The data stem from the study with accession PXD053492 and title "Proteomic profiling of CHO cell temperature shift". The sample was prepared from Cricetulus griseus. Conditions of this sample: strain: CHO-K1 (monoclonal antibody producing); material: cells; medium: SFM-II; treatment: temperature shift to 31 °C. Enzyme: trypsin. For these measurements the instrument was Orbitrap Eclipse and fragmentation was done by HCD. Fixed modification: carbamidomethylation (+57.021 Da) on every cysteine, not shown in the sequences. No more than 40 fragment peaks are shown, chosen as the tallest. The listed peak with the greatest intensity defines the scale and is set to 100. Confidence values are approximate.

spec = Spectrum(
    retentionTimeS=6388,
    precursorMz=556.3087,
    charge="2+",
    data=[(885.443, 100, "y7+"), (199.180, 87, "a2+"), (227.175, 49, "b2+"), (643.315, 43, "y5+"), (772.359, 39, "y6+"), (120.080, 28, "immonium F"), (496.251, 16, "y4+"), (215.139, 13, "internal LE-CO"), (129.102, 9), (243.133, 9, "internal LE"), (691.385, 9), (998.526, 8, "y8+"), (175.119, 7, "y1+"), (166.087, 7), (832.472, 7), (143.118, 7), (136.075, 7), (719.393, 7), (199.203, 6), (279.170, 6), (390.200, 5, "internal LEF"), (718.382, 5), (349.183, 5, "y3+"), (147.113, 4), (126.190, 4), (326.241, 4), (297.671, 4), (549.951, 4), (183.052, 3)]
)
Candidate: LILEFFSSR
Conf.: near certain, 99%
Mass error: -4.0 ppm
Bonds covered: 7 of 8
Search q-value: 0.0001
Order not shown by the fragments: none